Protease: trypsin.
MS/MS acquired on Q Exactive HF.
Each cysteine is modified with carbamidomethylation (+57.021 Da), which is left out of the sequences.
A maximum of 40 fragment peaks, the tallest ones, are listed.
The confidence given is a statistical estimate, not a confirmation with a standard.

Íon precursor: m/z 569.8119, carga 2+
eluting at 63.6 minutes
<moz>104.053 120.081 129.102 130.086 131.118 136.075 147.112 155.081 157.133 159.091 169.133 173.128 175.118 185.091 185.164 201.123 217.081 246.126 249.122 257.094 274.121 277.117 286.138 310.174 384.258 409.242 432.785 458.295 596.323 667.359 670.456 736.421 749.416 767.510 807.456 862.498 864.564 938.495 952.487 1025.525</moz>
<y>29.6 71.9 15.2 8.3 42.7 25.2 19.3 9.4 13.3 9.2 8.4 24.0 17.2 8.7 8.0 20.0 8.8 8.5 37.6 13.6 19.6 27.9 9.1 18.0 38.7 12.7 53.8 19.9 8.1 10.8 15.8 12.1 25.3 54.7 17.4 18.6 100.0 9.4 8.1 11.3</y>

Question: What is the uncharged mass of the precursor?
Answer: A neutral mass of 1137.609 Da follows from (m/z − 1.00728) × 2.

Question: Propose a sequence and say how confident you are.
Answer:
  LSMADVLVYK	99%

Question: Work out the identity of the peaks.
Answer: immonium M (104.053), y1-H2O (129.102), y1-NH3 (130.086), immonium Y (136.075), y1 (147.112), a2 (173.128), b2 (201.123), internal ADV (286.138), y2 (310.174), y3 (409.242), y6 (736.421), y7 (807.456), y8 (938.495), y9 (1025.525)

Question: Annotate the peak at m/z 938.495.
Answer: The identity of the m/z 938.495 peak is y8: the last 8 residues (MADVLVYK), charge 1+.